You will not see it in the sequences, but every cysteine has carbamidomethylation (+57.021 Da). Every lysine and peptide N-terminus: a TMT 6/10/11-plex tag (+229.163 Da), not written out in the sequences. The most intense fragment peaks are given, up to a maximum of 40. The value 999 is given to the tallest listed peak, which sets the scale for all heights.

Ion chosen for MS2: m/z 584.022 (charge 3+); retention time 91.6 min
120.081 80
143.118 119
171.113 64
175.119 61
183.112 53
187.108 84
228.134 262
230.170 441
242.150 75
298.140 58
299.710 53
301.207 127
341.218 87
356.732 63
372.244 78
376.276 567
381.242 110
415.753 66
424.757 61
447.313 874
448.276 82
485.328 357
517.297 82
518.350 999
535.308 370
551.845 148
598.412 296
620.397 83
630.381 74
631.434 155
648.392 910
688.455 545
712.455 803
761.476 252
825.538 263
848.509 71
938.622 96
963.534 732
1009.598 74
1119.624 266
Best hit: AFSLLSDVGLAAK
How sure: secure
Modified residues: only the fixed ones | Matched intensity: 70% | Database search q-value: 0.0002 | Order not fixed by the main ion series: none
Matched peaks: 518.350 = y3 | 648.392 = b4 | 447.313 = y2 | 963.534 = b7 | 376.276 = y1 | 688.455 = y5 | 230.170 = intact tag | 535.308 = b3 | 1119.624 = b9 | 761.476 = b5 | 631.434 = y4 | 301.207 = b1 | 143.118 = int. GL-CO | 341.218 = int. VGLA | 620.397 = a4 | 448.276 = b2 | 517.297 = b3-H2O | 120.081 = Imm-F | 242.150 = int. GLA | 630.381 = b4-H2O | 848.509 = b6 | 171.113 = int. GL

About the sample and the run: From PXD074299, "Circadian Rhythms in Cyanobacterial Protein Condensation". The sample analysed here came from Synechococcus elongatus PCC 7942 = FACHB-805. Conditions of this sample: strain: PCC 7942; time: dusk; extract: insoluble pellet fraction. Proteins were digested with trypsin. The instrument was Orbitrap Fusion Lumos, and the fragmentation method was HCD.